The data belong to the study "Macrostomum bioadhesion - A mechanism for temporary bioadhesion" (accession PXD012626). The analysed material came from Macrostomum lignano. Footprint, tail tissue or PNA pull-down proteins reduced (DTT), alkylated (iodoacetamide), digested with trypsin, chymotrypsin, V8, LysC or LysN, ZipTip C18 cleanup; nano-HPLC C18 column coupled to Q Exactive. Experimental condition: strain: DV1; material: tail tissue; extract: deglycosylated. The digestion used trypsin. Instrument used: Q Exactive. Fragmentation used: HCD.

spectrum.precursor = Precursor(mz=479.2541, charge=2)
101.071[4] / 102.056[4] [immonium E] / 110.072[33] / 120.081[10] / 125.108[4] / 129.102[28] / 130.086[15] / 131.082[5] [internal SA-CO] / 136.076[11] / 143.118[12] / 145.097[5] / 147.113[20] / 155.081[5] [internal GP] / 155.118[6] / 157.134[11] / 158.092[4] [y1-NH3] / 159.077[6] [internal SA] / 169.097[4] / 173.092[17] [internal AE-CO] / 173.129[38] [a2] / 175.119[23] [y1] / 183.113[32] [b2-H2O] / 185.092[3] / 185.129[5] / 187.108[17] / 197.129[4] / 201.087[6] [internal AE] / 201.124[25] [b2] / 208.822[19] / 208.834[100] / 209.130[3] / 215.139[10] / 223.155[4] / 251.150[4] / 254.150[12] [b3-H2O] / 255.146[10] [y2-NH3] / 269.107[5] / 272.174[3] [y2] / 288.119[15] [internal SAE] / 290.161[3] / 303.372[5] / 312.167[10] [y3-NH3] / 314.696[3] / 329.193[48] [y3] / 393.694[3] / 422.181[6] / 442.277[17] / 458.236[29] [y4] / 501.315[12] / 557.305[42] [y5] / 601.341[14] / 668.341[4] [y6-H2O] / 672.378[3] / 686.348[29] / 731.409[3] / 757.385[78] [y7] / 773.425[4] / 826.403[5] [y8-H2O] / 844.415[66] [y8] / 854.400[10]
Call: LSAEVEGPR
How sure: near certain, 99%
Lower-ranked matches: none in contention
Modified residues: none
Chemical formula: C40H68N12O15
Backbone bonds with an ion: 7 of 8
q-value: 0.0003
Measured neutral mass: 956.494 Da
Order taken from the database: A3-E4